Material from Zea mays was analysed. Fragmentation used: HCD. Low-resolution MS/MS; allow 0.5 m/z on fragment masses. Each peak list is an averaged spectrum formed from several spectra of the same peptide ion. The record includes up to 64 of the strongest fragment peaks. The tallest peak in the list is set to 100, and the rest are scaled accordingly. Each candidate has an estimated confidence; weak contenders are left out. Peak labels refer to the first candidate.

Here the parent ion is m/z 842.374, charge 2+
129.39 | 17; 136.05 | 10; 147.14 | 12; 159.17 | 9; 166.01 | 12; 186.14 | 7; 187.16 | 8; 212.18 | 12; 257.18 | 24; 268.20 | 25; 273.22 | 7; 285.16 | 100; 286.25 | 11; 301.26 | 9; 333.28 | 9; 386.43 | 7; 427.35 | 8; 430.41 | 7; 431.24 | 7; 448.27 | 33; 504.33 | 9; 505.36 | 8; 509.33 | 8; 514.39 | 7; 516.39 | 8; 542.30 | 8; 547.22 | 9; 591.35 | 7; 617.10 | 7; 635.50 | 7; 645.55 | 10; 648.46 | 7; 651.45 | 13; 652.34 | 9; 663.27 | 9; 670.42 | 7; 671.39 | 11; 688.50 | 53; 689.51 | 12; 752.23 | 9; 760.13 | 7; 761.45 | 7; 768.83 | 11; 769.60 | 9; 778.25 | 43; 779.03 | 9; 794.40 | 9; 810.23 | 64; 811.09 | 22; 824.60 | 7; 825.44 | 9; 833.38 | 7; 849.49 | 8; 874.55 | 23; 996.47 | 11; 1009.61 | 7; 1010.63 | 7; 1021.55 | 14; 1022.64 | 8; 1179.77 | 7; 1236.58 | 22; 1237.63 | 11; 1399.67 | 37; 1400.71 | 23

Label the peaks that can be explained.
mz,ion
147.14,y1
333.28,y3
504.33,y5
591.35,y6
688.50,y7
874.55,y9
1021.55,y10
1179.77,y12
1236.58,y13
1399.67,y14
768.83,y15 2+
285.16,b2
448.27,b3
663.27,b6
810.23,b7
996.47,b9
1237.63,b12
670.42,y7-H2O
671.39,y7-NH3
268.20,b2-NH3
849.49,b8-H2O
257.18,a2
547.22,b10 2+ or y11 2+
833.38,parent-H2O 2+
136.05,Imm-Y
689.51,y7 iso1
811.09,b7 iso1
1022.64,y10 iso1
1400.71,y14 iso1

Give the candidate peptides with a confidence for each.
FHYGSAFGEPSGNADK (99%)

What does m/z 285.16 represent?
The peak at m/z 285.16 comes from b2, that is, the first 2 residues (FH), charge 1+.

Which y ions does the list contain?
y1, y3, y5, y6, y7, y9, y10, y12, y13, y14 and y15.